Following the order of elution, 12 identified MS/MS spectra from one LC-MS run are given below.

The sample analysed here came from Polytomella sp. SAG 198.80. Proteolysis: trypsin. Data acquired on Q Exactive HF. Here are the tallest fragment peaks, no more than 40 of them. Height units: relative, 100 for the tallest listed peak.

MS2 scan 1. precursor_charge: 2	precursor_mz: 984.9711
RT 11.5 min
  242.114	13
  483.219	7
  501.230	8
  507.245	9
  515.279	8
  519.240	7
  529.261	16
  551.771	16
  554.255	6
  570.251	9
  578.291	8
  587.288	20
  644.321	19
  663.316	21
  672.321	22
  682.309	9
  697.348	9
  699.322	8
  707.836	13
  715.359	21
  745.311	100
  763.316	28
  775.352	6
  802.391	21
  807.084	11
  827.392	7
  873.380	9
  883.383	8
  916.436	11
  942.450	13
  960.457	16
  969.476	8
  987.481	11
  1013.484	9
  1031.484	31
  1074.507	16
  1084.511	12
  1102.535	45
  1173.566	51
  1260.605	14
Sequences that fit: {"SVKEAEASGTAAASTASTASTA": 0.90}
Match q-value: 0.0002
Assignments:
515.279  b5
644.321  b6
715.359  b7
802.391  b8
960.457  b10
1102.535  b12
551.771  b12++
1173.566  b13
587.288  b13++
1260.605  b14
519.240  y6-H2O
697.348  b7-H2O
942.450  b10-H2O
1013.484  b11-H2O
507.245  b11-H2O++
1084.511  b12-H2O
672.321  b15-H2O++
707.836  b16-H2O++

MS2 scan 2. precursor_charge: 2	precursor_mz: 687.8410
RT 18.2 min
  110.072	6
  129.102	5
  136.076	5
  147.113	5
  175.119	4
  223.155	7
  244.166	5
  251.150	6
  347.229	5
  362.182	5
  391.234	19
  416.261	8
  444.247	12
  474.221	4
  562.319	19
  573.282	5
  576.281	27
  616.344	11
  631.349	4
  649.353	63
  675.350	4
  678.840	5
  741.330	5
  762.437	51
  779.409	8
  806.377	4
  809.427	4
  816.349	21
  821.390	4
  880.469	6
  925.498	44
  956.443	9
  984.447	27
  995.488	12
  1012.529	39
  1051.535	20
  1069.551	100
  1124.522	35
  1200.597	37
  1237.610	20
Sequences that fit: {"HLEDTYGPAPFK": 0.99}
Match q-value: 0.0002
Assignments:
147.113  y1
391.234  y3
616.344  y6
779.409  y7
880.469  y8
995.488  y9
1124.522  y10
1237.610  y11
251.150  b2
816.349  b7
984.447  b9
129.102  y1-H2O
362.182  b3-H2O
741.330  b6-H2O
223.155  a2
956.443  a9
678.840  precursor-H2O++
110.072  imm. H
136.076  imm. Y

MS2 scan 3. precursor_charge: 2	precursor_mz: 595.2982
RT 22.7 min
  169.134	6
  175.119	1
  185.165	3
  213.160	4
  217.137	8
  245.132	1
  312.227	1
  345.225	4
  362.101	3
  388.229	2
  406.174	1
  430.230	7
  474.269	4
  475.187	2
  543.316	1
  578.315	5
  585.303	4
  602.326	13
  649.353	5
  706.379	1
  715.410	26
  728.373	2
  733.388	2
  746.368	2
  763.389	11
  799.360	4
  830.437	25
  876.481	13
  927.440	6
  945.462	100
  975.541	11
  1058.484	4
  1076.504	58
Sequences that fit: {"IMDVEIMNPK": 0.90}
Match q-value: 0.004
Assignments:
602.326  y5
830.437  y7
945.462  y8
1076.504  y9
245.132  b2
585.303  y5-NH3
1058.484  y9-H2O
217.137  a2

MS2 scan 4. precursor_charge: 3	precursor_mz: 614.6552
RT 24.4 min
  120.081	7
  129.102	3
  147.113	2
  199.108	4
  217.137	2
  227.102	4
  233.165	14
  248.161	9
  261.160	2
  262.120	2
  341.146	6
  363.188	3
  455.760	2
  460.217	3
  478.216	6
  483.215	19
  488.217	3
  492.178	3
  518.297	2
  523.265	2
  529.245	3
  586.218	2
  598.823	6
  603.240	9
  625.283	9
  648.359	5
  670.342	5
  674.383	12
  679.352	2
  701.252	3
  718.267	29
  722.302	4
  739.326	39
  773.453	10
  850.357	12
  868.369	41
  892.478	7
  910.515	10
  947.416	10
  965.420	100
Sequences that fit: {"EGVNFVTNAHVGVNVSAK": 0.90}
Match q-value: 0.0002
Assignments:
147.113  y1
518.297  y5
674.383  y7
773.453  y8
910.515  y9
455.760  y9++
598.823  y12++
648.359  y13++
129.102  y1-H2O
529.245  b5-H2O
120.081  imm. F
Likely also present: FLPENFDDTK (2+), giving y2 248.161, b2 261.160, y3 363.188, y4 478.216, y5 625.283, y6 739.326, y7 868.369, y8 965.420

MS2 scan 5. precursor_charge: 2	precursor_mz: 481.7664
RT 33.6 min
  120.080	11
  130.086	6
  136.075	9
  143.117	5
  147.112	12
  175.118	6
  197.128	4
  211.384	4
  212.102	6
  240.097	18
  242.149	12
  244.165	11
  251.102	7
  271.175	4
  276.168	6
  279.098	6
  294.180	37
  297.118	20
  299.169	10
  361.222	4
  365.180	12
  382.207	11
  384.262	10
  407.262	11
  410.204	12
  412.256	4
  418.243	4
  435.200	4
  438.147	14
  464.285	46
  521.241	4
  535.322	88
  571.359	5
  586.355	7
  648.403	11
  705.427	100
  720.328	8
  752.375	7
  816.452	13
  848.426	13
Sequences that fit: {"EQGLAGLFK": 0.99}
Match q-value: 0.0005
Assignments:
147.112  y1
294.180  y2
407.262  y3
464.285  y4
535.322  y5
648.403  y6
705.427  y7
130.086  y1-NH3
276.168  y2-H2O
816.452  y8-NH3
240.097  b2-H2O
297.118  b3-H2O
410.204  b4-H2O
242.149  int(GLA)
299.169  int(QGL)
120.080  imm. F

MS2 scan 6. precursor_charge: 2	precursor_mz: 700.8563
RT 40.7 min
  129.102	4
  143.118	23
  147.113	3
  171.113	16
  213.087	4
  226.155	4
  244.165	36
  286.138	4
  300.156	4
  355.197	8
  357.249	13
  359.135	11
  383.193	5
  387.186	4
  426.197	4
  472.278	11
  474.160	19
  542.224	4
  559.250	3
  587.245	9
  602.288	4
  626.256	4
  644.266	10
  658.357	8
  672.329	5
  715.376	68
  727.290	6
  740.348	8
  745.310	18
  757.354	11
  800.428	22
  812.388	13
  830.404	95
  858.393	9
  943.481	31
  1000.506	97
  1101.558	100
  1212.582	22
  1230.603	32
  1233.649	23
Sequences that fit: {"GLETGLDGWDLPK": 0.99}
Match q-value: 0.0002
Assignments:
147.113  y1
244.165  y2
357.249  y3
472.278  y4
658.357  y5
715.376  y6
830.404  y7
943.481  y8
1000.506  y9
1101.558  y10
1230.603  y11
171.113  b2
300.156  b3
129.102  y1-H2O
226.155  y2-H2O
812.388  y7-H2O
1212.582  y11-H2O
383.193  b4-H2O
143.118  a2
286.138  int(GLD)
359.135  int(DGW)
387.186  int(TGLD)
474.160  int(DGWD)

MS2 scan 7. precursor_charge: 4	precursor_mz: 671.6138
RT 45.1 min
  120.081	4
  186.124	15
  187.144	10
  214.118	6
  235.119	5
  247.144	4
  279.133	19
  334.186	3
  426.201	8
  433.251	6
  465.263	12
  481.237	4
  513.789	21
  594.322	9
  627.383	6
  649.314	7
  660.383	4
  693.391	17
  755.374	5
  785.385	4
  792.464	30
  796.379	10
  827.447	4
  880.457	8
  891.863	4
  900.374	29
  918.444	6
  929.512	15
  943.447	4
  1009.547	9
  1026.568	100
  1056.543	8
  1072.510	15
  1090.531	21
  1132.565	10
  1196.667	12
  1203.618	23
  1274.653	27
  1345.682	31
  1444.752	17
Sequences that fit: {"NVAAFSLGAHYATLAAVPHVVINGYK": 0.90}
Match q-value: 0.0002
Assignments:
481.237  y4
594.322  y5
693.391  y6
792.464  y7
929.512  y8
465.263  y8++
1026.568  y9
513.789  y9++
1196.667  y11
214.118  b2
1009.547  y9-NH3
186.124  a2
235.119  int(PH)
334.186  int(VPH)
433.251  int(VPHV)
660.383  int(PHVVIN)
120.081  imm. F

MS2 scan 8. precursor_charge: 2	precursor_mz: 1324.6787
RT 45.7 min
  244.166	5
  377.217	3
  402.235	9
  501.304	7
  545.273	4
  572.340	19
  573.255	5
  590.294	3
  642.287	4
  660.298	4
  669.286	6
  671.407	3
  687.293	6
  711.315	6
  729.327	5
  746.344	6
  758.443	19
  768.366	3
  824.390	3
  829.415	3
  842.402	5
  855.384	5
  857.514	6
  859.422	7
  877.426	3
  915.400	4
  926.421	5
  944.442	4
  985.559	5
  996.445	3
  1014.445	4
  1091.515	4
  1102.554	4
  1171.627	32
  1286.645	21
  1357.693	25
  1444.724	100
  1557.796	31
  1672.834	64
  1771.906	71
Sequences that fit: {"FSGLANSSIVDISADGEQVSVAVSAPK": 0.99}
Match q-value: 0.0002
Assignments:
244.166  y2
402.235  y4
501.304  y5
572.340  y6
671.407  y7
758.443  y8
857.514  y9
985.559  y10
1171.627  y12
1286.645  y13
1357.693  y14
1444.724  y15
1557.796  y16
1672.834  y17
1771.906  y18
590.294  b6
877.426  b9
660.298  b7-NH3
746.344  b8-H2O
859.422  b9-H2O

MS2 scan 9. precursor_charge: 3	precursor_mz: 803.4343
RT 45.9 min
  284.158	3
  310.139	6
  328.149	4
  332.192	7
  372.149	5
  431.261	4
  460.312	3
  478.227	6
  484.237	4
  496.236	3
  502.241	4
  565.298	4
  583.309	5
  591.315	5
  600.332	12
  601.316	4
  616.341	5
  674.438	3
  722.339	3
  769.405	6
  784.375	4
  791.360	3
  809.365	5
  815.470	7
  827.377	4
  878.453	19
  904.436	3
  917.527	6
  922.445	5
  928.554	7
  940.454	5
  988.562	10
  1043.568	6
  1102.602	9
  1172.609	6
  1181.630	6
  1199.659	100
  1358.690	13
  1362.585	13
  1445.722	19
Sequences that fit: {"TTVAEVPAPETIPNADQTLSLIK": 0.90}
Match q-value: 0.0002
Assignments:
460.312  y4
674.438  y6
917.527  y8
988.562  y9
1102.602  y10
1199.659  y11
600.332  y11++
502.241  b5
601.316  b6
769.405  b8
1181.630  y11-H2O
284.158  b3-H2O
484.237  b5-H2O
583.309  b6-H2O
310.139  int(PET-H2O)
328.149  int(PET)
496.236  int(PAPET)

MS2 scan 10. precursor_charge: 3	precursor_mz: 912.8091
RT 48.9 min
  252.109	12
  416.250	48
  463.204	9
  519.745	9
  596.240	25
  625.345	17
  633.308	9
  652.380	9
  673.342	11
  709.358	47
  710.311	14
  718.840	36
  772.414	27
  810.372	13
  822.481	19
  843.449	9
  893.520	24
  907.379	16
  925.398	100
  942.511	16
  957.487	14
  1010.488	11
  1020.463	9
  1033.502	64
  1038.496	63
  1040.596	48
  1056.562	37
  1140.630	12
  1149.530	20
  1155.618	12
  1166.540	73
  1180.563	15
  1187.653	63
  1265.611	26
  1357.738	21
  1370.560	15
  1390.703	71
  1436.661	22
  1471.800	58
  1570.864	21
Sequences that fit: {"NHASGEITDLQVNGLFFAIGHVPATK": 0.98}
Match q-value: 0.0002
Assignments:
416.250  y4
652.380  y6
822.481  y8
893.520  y9
1040.596  y10
1187.653  y11
1471.800  y14
1570.864  y15
252.109  b2
596.240  b6
810.372  b8
925.398  b9
463.204  b9++
519.745  b10++
1166.540  b11
1265.611  b12
633.308  b12++
1436.661  b14
718.840  b14++
1155.618  y22-NH3++
1020.463  b10-H2O

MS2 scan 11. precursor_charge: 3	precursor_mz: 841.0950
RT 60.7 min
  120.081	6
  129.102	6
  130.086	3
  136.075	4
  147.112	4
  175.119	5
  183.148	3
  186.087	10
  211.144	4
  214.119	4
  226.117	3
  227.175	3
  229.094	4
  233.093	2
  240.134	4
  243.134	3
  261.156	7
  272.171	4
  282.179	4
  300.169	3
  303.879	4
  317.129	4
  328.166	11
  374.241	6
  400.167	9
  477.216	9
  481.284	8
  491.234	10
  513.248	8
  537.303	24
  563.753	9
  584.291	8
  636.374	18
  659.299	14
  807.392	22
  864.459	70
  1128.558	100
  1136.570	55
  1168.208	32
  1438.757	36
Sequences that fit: {"ANMTIANNVTELIGNTPMVYLNK": 0.90}
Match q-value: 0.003
Assignments:
147.112  y1
261.156  y2
374.241  y3
537.303  y4
636.374  y5
864.459  y7
1136.570  y10
186.087  b2
317.129  b3
129.102  y1-H2O
130.086  y1-NH3
400.167  b4-H2O
513.248  b5-H2O
584.291  b6-H2O
214.119  int(NV)
227.175  int(LI)
229.094  int(NN)
233.093  int(MT)
243.134  int(EL)
491.234  int(PMVY)
136.075  imm. Y

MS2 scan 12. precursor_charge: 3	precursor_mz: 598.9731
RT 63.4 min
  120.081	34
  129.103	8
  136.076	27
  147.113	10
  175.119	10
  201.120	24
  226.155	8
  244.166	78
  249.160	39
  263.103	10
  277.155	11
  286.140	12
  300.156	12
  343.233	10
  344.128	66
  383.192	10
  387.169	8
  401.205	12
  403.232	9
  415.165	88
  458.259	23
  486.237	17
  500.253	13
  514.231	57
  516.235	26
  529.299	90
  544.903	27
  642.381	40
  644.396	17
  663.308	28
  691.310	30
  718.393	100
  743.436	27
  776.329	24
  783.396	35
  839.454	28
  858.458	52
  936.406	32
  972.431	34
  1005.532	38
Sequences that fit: {"IYPMDAVFDTLADVPK": 0.99}
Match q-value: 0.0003
Assignments:
147.113  y1
244.166  y2
343.233  y3
458.259  y4
529.299  y5
642.381  y6
743.436  y7
858.458  y8
1005.532  y9
277.155  b2
691.310  b6
129.103  y1-H2O
226.155  y2-H2O
249.160  a2
263.103  int(FD)
286.140  int(DAV)
300.156  int(LAD)
344.128  int(PMD)
383.192  int(ADVP)
401.205  int(DTLA)
415.165  int(PMDA)
514.231  int(PMDAV)
120.081  imm. F
136.076  imm. Y